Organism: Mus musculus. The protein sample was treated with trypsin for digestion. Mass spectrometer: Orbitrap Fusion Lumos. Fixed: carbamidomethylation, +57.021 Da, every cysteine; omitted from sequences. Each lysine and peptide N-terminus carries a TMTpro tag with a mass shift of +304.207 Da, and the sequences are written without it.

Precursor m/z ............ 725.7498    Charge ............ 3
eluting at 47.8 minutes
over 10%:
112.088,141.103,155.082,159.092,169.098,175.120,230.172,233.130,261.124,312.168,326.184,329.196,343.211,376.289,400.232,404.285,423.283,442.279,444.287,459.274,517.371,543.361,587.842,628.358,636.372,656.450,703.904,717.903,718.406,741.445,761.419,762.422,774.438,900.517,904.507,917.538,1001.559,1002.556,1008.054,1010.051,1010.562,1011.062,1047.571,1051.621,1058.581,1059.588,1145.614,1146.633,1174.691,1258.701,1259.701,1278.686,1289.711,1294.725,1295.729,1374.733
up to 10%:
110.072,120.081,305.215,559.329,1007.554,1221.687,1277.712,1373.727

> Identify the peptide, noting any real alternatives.
RVIEDLSGPYIWVPAR
Reliability: 99%
Alternative assignments: none found

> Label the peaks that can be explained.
[(175.120, "y1"), (343.211, "y3"), (442.279, "y4"), (628.358, "y5"), (741.445, "y6"), (904.507, "y7"), (1001.559, "y8"), (1058.581, "y9"), (1145.614, "y10"), (1258.701, "y11"), (1373.727, "y12"), (917.538, "b5"), (459.274, "b5 2+"), (559.329, "b7 2+"), (587.842, "b8 2+"), (636.372, "b9 2+"), (717.903, "b10 2+"), (774.438, "b11 2+"), (326.184, "y3-NH3"), (543.361, "b2-NH3"), (656.450, "b3-NH3"), (900.517, "b5-NH3"), (141.103, "internal-PA-CO"), (155.082, "internal-GP"), (169.098, "internal-PA"), (233.130, "internal-PY-CO"), (261.124, "internal-PY"), (112.088, "imm(R-NH3)"), (159.092, "imm(W)"), (305.215, "tag ion"), (718.406, "b10 2+ 13C"), (1002.556, "y8 13C"), (1059.588, "y9 13C"), (1259.701, "y11 13C"), (1374.733, "y12 13C")]